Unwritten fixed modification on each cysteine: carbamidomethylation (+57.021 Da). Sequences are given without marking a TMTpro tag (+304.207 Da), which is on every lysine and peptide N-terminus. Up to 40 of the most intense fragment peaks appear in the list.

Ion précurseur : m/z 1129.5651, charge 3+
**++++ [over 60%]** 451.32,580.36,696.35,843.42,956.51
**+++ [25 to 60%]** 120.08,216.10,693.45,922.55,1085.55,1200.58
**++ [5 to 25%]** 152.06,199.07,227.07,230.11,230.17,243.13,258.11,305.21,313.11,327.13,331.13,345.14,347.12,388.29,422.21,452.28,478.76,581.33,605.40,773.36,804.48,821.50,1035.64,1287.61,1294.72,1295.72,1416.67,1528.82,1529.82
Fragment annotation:
y1 451.32
y2 580.36
y3 693.45
y4 821.50
y5 922.55
y6 1035.64
y9 1294.72
y11 1528.82
b1 452.28
b2 581.33
b3 696.35
b4 843.42
b5 956.51
b6 1085.55
b7 1200.58
b8 1287.61
y4-NH3 804.48
int(SQ) 216.10
int(TQ) 230.11
int(LE) 243.13
int(QE) 258.11
int(DSQ-H2O) 313.11
int(SQE-H2O) 327.13
int(DSQ) 331.13
int(SQE) 345.14
int(SGSD) 347.12
imm F 120.08
whole tag 305.21
y9 isotope 1295.72
y11 isotope 1529.82
Rank 1: FEDFLEDSQESQVFSGSDITQLEK
Certainty: near certain
Monoisotopic mass: 3385.6699 Da; Mass error: +1.1 ppm; Bonds covered: 16 of 23; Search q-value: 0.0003

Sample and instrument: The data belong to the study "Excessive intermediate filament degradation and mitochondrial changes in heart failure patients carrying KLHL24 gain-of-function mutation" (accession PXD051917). The biological material was derived from Homo sapiens. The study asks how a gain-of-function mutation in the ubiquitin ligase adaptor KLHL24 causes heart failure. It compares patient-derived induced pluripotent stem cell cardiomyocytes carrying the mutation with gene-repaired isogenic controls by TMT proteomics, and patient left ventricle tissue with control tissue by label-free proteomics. Cleavage enzyme: trypsin. The instrument was Orbitrap Exploris 480, and the fragmentation method was HCD.